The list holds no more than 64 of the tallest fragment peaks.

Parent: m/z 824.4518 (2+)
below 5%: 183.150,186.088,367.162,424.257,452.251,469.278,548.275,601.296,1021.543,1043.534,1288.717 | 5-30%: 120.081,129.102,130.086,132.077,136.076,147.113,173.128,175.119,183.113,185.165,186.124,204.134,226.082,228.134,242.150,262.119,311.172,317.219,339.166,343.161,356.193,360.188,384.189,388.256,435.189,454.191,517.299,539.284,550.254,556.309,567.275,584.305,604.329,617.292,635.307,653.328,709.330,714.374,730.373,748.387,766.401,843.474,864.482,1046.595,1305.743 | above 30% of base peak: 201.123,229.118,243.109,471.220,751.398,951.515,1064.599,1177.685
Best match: DINQILSIFSEALGK 99%
Modifications: none
Monoisotopic mass: 1646.8879 Da
Precursor mass error: +0.7 ppm
Matched intensity: 76%
Bond coverage: 13 of 14
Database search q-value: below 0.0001
Residues whose order the peaks leave open: D1-I2
Assigned peaks:
m/z 147.113: y1+
m/z 204.134: y2+
m/z 317.219: y3+
m/z 388.256: y4+
m/z 517.299: y5+
m/z 604.329: y6+
m/z 751.398: y7+
m/z 864.482: y8+
m/z 951.515: y9+
m/z 1064.599: y10+
m/z 1177.685: y11+
m/z 1305.743: y12+
m/z 229.118: b2+
m/z 343.161: b3+
m/z 471.220: b4+
m/z 584.305: b5+
m/z 129.102: y1-H2O+
m/z 130.086: y1-NH3+
m/z 186.124: y2-H2O+
m/z 1046.595: y10-H2O+
m/z 1288.717: y12-NH3+
m/z 454.191: b4-NH3+
m/z 567.275: b5-NH3+
m/z 201.123: a2+
m/z 556.309: a5+
m/z 228.134: internal IN
m/z 242.150: internal QI
m/z 243.109: internal NQ
m/z 356.193: internal INQ
m/z 435.189: internal FSEA
m/z 469.278: internal INQI
m/z 120.081: immonium F

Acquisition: The analysed material came from Maribacter sp. MAR_2009_72. Conditions of this sample: strain: MAR_2009_72 (DSM 29384); material: cells; medium: HaHa_100V with 0.3 g/L casamino acids; treatment: galactose; dose: 2 g/L; time: harvest at OD600 0.25. Digestion enzyme: trypsin. Instrument and fragmentation method: Q Exactive HF, HCD.